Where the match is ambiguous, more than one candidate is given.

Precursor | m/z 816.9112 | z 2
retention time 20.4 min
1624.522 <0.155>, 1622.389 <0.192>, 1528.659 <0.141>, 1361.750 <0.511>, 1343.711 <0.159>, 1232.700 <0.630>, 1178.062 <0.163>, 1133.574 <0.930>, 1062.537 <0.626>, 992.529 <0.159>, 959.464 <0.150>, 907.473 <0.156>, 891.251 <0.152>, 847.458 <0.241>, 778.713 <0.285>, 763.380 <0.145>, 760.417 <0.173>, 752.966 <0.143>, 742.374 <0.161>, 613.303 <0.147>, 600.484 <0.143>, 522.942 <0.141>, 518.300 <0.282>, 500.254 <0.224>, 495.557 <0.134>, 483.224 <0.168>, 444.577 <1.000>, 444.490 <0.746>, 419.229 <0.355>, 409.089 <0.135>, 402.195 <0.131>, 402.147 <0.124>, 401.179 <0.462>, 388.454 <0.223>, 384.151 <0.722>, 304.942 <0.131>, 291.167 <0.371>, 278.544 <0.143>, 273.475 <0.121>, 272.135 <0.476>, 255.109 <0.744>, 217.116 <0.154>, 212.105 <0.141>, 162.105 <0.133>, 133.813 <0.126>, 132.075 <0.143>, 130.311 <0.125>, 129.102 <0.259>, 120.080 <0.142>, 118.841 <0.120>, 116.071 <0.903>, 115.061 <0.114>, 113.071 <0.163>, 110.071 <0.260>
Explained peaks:
129.10: y1-H2O
255.11: b2-NH3
272.14: b2
291.17: y3
384.15: b3-NH3
401.18: b3
402.20: y4-NH3
419.23: y4
483.22: b4-NH3
500.25: b4
518.30: y5
760.42: y7
847.46: y8
1062.54: y10
1133.57: y11
Proposed peptide: NR(cit)EVATNSELVQSGK
Probability: 0.95
Competing matches: none
Formula: C66H113N21O27
Monoisotopic mass: 1631.8115 Da
Neutral mass: 1631.808 Da
Residues the ladder does not order: N1-R2, T6-N7, E9-L10, S13-K15

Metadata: Sample: Homo sapiens. These are HCD spectra.